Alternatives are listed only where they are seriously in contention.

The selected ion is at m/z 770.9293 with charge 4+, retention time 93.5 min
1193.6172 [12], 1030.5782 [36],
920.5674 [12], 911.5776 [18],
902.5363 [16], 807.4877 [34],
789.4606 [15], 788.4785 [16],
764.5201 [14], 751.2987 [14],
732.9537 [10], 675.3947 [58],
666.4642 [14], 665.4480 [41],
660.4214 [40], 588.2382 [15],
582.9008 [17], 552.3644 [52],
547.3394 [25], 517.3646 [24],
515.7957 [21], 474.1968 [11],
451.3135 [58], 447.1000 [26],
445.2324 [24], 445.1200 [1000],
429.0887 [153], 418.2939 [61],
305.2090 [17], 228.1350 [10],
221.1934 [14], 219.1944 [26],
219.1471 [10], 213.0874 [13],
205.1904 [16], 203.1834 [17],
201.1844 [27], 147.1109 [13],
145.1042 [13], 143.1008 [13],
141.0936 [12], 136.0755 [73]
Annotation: 136.0755 immonium Y; 305.2090 whole tag; 418.2939 b1; 451.3135 y1; 474.1968 internal-PDFN; 547.3394 b2; 552.3644 y2; 588.2382 internal-PDFNN; 665.4480 y3; 675.3947 b3; 751.2987 internal-PDFNNY; 764.5201 y4; 788.4785 b4; 902.5363 b5; 911.5776 y5; 1030.5782 b6; 1193.6172 b7
Peptide candidates:
* (+304.21)-LEQLNQYPDFNNYLIFVLTK(+304.21) - 99%
PTMs: an iTRAQ 8-plex tag on the N-terminus and an iTRAQ 8-plex tag on K20; Theoretical neutral mass: 3079.6844 Da; Matched intensity: 25%; Bonds covered: 12 of 19; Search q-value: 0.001; From protein: Transportin-1 (Tnpo1, F1LQP9); Location: 23-42

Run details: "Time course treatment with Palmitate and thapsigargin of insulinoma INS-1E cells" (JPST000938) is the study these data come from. Source organism: Rattus rattus. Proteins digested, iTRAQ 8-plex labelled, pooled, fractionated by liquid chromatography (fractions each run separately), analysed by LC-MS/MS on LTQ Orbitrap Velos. Sample conditions: material: INS-1E insulinoma cells; strain: INS-1E. The digestion used trypsin. Instrument = LTQ Orbitrap Velos; fragmentation = HCD.